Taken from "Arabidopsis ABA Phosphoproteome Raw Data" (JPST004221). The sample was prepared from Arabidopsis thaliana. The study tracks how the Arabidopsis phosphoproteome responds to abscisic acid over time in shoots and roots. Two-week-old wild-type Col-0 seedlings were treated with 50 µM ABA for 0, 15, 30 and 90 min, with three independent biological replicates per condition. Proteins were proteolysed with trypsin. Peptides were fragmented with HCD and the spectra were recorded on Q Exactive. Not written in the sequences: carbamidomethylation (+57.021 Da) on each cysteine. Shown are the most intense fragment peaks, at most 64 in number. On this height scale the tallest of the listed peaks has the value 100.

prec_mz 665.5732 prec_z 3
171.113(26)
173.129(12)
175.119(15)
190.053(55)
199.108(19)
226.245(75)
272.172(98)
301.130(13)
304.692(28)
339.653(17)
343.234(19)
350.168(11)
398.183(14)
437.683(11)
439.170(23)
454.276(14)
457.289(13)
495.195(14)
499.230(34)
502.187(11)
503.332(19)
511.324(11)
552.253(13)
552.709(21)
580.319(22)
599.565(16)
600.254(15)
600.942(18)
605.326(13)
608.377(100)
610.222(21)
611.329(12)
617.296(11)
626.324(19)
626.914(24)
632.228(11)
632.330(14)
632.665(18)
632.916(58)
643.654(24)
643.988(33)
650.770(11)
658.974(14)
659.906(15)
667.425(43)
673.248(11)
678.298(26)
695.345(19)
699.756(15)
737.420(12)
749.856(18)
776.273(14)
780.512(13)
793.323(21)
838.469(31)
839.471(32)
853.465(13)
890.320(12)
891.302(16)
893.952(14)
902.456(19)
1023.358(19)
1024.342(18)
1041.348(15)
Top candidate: TPYHPMM[Oxidation]DDDGS[Phospho]LS[Phospho]PR
Posterior probability: 0.60
Also possible: TPYHPM[Oxidation]MDDDGS[Phospho]LS[Phospho]PR [0.40]
Peaks accounted for, assuming the first: 175.12 (y1), 272.17 (y2), 439.17 (y3), 552.25 (y4), 776.27 (y6), 891.30 (y7), 199.11 (b2), 499.23 (b4), 437.68 (b7++), 495.20 (b8++), 552.71 (b9++), 610.22 (b10++), 454.28 (y4-H3PO4), 678.30 (y6-H3PO4), 339.65 (y6-H3PO4++), 793.32 (y7-H3PO4), 699.76 (y12-H3PO4++), 673.25 (b12-H3PO4++), 171.11 (a2), 632.92 (parent-H3PO4+++), 398.18 (int PYH)